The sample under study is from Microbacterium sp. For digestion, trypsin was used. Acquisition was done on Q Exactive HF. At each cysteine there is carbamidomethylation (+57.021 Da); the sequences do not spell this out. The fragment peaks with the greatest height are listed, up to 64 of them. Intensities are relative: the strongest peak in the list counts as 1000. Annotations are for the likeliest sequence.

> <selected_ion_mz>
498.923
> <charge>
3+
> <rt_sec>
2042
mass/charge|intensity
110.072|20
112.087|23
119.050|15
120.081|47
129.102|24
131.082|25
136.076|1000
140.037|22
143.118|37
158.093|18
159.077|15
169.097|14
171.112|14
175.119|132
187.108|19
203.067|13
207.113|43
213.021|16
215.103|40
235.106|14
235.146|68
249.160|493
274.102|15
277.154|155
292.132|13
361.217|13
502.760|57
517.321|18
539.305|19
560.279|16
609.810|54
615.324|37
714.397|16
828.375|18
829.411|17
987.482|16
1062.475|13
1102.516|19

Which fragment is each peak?
175.12 y1
361.22 y3
517.32 y4
502.76 y9(2+)
560.28 y10(2+)
609.81 y11(2+)
277.15 b2
158.09 y1-17
615.32 y5-17
714.40 y6-17
829.41 y7-17
987.48 y9-17
1102.52 y10-17
249.16 a2
131.08 SA-28 internal
159.08 SA internal
169.10 VS-18 internal
187.11 VS internal
203.07 DS internal
215.10 VD internal
274.10 DSA internal
112.09 immonium R-17
136.08 immonium Y

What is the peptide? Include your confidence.
LYVDSADVDRVSR
Confidence: firm, 99%

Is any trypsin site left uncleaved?
Missed after R10; count 1.

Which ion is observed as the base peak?
What appears at m/z 136.076 is immonium Y, namely the immonium ion of tyrosine.

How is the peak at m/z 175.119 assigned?
The signal at m/z 175.119 is annotated y1: the last residue (R), charge 1+.

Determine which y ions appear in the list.
y1, y3, y4, y9, y10 and y11.